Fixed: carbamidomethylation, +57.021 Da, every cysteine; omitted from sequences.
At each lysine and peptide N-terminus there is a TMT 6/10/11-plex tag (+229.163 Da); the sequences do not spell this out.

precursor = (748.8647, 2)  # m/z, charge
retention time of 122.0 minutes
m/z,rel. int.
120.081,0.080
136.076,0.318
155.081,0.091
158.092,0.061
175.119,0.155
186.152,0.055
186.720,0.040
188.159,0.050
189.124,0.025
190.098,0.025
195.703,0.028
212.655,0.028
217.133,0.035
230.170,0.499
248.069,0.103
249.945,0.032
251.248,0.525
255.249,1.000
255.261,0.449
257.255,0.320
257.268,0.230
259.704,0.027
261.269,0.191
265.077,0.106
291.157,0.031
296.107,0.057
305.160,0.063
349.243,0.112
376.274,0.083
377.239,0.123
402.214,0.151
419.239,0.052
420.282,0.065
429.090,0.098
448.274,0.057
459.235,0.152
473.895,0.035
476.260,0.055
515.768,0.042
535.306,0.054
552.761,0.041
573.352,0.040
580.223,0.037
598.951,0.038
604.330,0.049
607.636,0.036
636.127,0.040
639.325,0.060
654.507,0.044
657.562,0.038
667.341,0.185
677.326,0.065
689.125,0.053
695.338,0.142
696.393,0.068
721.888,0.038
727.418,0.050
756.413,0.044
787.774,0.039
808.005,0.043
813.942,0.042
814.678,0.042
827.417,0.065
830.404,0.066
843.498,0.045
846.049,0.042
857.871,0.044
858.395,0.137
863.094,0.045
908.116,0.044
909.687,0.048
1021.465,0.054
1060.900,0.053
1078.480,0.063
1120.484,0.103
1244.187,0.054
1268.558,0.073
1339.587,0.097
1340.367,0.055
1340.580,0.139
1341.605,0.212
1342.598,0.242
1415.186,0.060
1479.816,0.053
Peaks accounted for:
ion	m/z
y1	175.119
y3	419.239
y4	476.260
y5	639.325
y9	1120.484
b1	377.239
b2	448.274
b3	535.306
b4	695.338
b5	858.395
b6	1021.465
b7	1078.480
y1-NH3	158.092
y2-NH3	305.160
y3-NH3	402.214
y4-NH3	459.235
b4-H2O	677.326
a1	349.243
a2	420.282
a4	667.341
a5	830.404
immonium F	120.081
immonium Y	136.076
tag ion	230.170
First choice: FASCYYGPFR (confidence 0.99)
Modifications: only the fixed ones
Error: +1.8 ppm
Intensity explained: 33%
Bond coverage: 8 of 9
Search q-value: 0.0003
Precursor neutral mass: 1495.715 Da
Stretches of unproven order: P8-F9

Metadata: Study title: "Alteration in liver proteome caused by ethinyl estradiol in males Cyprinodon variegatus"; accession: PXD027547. The biological material was derived from Cyprinodon variegatus. The sample: run type: fraction series; material: liver; sex: male; TMT mix: 5 ethinyl estradiol 100 ng/L pools and 5 solvent control (DMSO) pools; time: 7 days exposure. enzyme=trypsin. Tandem mass spectra were obtained on LTQ Orbitrap Elite.